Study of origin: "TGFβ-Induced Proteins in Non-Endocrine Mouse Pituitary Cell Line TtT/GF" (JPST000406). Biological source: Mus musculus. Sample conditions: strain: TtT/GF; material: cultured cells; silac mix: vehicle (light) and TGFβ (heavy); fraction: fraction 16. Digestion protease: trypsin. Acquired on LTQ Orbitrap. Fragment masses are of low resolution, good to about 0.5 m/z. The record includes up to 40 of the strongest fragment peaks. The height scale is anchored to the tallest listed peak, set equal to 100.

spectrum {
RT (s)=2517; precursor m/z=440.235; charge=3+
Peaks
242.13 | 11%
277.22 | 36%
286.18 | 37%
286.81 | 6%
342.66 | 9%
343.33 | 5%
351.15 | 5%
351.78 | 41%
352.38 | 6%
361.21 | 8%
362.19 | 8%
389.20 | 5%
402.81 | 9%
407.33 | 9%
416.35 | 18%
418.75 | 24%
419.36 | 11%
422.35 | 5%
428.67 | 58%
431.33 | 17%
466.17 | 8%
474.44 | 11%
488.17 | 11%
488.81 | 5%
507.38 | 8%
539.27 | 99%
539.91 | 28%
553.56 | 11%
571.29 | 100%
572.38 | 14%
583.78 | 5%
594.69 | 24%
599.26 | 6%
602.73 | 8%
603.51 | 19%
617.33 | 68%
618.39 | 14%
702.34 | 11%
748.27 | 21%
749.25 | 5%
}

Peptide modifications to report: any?
Yes. On the peptide: oxidation on M3 and a heavy SILAC label on K11.

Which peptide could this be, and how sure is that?
- LQM(ox)VEMPLAHK(+6)	0.99

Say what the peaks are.
242.13 [b2]; 286.18 [y5++]; 351.78 [y6++]; 361.21 [y3]; 389.20 [b3]; 402.81 [y10+++]; 407.33 [y7-H2O++]; 416.35 [y7++]; 466.17 [y8++]; 488.17 [b4]; 539.27 [y9++]; 571.29 [y5]; 572.38 [y5 isotope]; 583.78 [b10++]; 599.26 [b5-H2O]; 603.51 [y10++]; 617.33 [b5]; 618.39 [b5 isotope]; 702.34 [y6]; 748.27 [b6]; 749.25 [b6 isotope]

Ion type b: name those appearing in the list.
b2, b3, b4, b5, b6 and b10.

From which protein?
Serpin H1 (Serpinh1, P19324), residues 252 to 262.

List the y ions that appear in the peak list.
y3, y5, y6, y7, y8, y9 and y10.

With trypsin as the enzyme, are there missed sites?
No site was missed.